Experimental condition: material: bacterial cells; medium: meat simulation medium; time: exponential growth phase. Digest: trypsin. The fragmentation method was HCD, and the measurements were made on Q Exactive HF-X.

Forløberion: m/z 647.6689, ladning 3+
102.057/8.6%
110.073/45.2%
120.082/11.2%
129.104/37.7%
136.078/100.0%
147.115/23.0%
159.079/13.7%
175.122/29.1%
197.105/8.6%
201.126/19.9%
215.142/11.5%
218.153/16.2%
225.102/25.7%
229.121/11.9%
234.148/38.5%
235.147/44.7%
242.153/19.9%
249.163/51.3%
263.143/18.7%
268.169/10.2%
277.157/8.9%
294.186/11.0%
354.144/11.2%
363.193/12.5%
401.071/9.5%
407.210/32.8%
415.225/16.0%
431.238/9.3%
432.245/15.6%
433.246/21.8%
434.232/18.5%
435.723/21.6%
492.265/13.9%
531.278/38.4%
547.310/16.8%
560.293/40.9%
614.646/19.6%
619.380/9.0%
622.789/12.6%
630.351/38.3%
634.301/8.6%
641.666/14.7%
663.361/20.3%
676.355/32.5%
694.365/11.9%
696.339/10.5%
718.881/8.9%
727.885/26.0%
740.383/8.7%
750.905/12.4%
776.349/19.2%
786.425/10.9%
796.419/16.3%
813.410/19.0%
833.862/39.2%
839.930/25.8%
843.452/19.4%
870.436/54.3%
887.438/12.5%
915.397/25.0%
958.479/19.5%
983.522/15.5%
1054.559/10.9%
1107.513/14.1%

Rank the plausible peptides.
VYSHETGLAIGHEQMLR
Confidence: confident
Not ruled out: none in contention

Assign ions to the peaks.
y1 +R (175.122), y4 +QML (547.310), y5 +E (676.355), y6 +H (813.410), y6++ (407.210), y7 +G (870.436), y7++ (435.723), y8 +I (983.522), y8++ (492.265), y9 +A (1054.559), y12++ +TGL (663.361), y13++ +E (727.885), y14++ +H (796.419), y14+++ (531.278), y15++ +S (839.930), y15+++ (560.293), y16+++ +Y (614.646), b2 +VY (263.143), b8 (887.438), b9 +A (958.479), y13-H2O++ (718.881), a2 (235.147), precursor-H2O+++ (641.666), internal-TG (159.079), internal-SH-CO (197.105), internal-SH (225.102), internal-GLA (242.153), internal-SHE (354.144), Imm-E (102.057), Imm-H (110.073), Imm-Y (136.078)